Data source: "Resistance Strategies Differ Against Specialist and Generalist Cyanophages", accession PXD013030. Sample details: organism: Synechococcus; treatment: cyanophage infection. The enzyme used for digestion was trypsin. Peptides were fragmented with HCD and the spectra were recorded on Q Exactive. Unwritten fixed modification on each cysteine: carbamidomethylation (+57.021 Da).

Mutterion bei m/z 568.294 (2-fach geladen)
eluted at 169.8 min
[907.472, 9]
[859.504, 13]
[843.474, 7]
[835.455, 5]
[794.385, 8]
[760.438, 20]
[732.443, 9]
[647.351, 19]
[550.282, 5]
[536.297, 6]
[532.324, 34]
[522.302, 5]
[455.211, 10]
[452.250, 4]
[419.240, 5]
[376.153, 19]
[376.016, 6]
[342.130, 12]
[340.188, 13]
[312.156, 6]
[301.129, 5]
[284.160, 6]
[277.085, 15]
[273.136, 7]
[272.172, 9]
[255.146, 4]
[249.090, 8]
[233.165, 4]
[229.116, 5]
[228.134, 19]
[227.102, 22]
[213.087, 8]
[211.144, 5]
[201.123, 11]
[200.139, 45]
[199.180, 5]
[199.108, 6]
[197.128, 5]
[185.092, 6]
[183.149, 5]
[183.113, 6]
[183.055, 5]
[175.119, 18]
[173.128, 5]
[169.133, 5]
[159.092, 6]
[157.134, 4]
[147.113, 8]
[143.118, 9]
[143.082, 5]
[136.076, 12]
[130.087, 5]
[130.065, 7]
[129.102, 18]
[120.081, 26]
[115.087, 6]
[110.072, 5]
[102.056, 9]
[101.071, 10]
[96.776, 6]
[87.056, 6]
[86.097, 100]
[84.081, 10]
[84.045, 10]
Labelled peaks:
ion	m/z
y1 +R	175.12
y2 +P	272.17
y3 +F	419.24
y4 +L	532.32
y5 +D	647.35
y6 +L	760.44
y7 +V	859.50
b2 +M[Oxidation]E	277.09
b3 +V	376.15
y2-NH3	255.15
b2-CH4SO	213.09
b3-CH4SO	312.16
a2	249.09
p-CH4SO++	536.30
int EV-CO	201.12
int EV	229.12
imm. E-H2O	84.05
imm. L/I	86.10
imm. E	102.06
imm. F	120.08
Candidate: M[Oxidation]EVLDLFPR
Confidence in the match: 0.99
Calculated mass: 1134.5743 Da
Explained intensity: 48%
Cleavages seen: 7 of 8
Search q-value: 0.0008
Observed mass: 1134.573 Da